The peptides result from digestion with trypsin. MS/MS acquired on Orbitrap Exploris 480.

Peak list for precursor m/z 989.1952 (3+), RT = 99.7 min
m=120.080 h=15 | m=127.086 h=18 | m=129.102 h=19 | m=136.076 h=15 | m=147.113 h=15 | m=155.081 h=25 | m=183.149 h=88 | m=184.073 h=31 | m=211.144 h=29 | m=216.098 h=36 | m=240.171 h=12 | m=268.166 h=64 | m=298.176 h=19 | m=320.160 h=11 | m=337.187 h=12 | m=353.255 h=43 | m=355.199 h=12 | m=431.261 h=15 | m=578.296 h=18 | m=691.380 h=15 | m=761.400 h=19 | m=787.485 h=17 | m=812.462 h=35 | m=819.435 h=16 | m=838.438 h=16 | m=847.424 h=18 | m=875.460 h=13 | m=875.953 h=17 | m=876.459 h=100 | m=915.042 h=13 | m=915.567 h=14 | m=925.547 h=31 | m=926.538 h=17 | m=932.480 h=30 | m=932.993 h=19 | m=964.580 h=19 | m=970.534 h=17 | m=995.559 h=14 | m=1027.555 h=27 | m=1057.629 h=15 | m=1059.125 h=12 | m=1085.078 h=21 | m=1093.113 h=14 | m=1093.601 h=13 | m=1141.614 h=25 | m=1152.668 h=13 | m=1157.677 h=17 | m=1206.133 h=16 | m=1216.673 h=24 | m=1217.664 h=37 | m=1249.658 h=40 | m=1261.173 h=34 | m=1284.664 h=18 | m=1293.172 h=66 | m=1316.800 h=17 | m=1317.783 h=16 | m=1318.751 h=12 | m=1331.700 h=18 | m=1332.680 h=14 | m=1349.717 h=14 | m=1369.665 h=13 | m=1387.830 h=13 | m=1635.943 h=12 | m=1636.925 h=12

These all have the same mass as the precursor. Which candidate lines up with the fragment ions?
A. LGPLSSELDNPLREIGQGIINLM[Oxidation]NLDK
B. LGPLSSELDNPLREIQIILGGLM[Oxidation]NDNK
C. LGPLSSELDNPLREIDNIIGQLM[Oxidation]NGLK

Candidate C, LGPLSSELDNPLREIDNIIGQLM[Oxidation]NGLK. The number of matched b and y ions is 12 for A, 12 for B and 20 for C.

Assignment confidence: 99%
What each peak is:
147.11: y1
431.26: y4
578.30: y5
691.38: y6
819.44: y7
876.46: y8
1216.67: y11
1331.70: y12
970.53: y17 2+
1027.56: y18 2+
1085.08: y19 2+
1141.61: y20 2+
1206.13: y21 2+
1249.66: y22 2+
1293.17: y23 2+
1349.72: y24 2+
268.17: b3
761.40: b14 2+
875.46: b16 2+
932.48: b17 2+
129.10: y1-H2O
812.46: y8-CH4SO
925.55: y9-CH4SO
1152.67: y11-CH4SO
995.56: y18-CH4SO 2+
1261.17: y23-CH4SO 2+
1284.66: y23-NH3 2+
240.17: a3
127.09: internal GP-CO
155.08: internal GP
183.15: internal PL-CO
211.14: internal PL
298.18: internal PLS
355.20: internal GPLS